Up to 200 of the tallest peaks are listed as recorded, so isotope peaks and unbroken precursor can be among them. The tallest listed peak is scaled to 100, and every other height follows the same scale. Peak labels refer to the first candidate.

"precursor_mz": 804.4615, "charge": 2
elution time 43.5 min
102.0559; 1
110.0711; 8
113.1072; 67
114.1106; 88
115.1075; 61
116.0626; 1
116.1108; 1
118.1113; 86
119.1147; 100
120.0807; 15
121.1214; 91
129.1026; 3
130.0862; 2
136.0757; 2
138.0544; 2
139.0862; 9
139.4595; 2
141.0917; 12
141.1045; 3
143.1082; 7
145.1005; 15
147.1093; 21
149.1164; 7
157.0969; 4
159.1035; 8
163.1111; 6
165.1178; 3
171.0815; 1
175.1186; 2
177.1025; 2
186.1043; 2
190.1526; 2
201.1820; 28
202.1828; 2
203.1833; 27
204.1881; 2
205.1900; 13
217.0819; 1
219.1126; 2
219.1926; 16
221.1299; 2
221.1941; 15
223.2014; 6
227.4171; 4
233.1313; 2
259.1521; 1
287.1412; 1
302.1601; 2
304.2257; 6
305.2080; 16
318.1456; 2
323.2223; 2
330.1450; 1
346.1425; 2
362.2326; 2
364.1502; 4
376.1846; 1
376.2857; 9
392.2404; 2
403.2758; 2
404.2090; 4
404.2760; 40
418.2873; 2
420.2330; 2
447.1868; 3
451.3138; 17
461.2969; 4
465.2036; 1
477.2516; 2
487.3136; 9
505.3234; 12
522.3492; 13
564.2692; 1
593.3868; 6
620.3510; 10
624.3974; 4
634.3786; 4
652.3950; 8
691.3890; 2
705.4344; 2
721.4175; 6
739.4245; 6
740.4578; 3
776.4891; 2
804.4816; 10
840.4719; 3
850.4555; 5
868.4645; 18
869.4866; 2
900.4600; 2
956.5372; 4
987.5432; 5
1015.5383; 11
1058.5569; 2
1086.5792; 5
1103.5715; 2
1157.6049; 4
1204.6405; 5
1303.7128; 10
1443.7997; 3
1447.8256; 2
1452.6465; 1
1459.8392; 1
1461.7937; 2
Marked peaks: y1 = 451.31, y2 = 522.35, y3 = 593.39, y4 = 740.46, y5 = 869.49, y6 = 956.54, y8 = 1204.64, b1 = 404.28, b2 = 505.32, b3 = 652.40, b4 = 739.42, b5 = 868.46, b6 = 1015.54, b7 = 1086.58, b8 = 1157.60, b2-H2O = 487.31, b3-H2O = 634.38, b4-H2O = 721.42, b5-H2O = 850.46, a1 = 376.29, a3 = 624.40, a5 = 840.47, a6 = 987.54, int. FSE = 364.15, whole tag = 305.21, tag reporter = 113.11, tag reporter = 114.11, tag reporter = 115.11, tag reporter = 116.11, tag reporter = 118.11, tag reporter = 119.11, tag reporter = 121.12
Proposed peptides:
  [+304.2054]-VTFSEFAAK[+304.2054] - near certain, 99%
PTMs: an iTRAQ 8-plex tag on the N-terminus and an iTRAQ 8-plex tag on K9
Monoisotopic mass: 1606.9180 Da
Share of listed intensity explained: 67%
Bonds covered: 8 of 8
Order not shown by the fragments: none

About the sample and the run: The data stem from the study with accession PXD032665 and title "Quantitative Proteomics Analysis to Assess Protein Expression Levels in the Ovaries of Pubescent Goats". organism=Capra hircus. Sample details: strain: Anhui white goat; material: ovary; itraq mix: prepubertal and pubertal ovaries. Proteolytic enzyme: trypsin. The mass spectrometer was Q Exactive HF.